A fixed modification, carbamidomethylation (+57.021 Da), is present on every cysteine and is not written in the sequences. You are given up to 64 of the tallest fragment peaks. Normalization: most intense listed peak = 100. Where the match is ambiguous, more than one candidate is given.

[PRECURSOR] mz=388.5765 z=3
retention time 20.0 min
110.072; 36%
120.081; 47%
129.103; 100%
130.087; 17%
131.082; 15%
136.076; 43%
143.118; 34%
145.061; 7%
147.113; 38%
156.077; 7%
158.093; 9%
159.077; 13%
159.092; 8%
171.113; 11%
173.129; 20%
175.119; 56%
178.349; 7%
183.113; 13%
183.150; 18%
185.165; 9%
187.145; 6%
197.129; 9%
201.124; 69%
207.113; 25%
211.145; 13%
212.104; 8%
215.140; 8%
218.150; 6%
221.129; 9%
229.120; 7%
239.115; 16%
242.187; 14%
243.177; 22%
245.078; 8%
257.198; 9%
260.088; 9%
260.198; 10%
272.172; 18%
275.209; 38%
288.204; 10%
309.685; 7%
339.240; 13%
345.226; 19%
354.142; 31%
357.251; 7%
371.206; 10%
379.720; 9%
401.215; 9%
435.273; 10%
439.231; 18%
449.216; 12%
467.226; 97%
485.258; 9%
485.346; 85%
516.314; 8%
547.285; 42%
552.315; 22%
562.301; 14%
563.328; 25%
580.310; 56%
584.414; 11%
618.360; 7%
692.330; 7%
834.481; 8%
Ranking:
  HTDLIVPLKK | very strong
Molecular formula: C54H94N14O14
Theoretical neutral mass: 1162.7074 Da
Explained intensity: 47%
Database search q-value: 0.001
Precursor neutral mass: 1162.708 Da
Identified fragments: 147.113 y1 +K, 275.209 y2 +K, 485.346 y4 +PL, 243.177 y4^2, 584.414 y5 +V, 239.115 b2 +HT, 354.142 b3 +D, 467.226 b4 +L, 580.310 b5 +I, 129.103 y1-H2O, 130.087 y1-NH3, 257.198 y2-H2O, 449.216 b4-H2O, 562.301 b5-H2O, 439.231 a4, 552.315 a5, 339.240 int(PLK), 110.072 H immonium

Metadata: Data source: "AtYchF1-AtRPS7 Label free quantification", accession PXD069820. This one is from Arabidopsis thaliana. Conditions of this sample: material: whole seedlings; time: 11 days old. The peptides result from digestion with trypsin. Note that the data were acquired on Orbitrap Fusion Lumos with HCD fragmentation.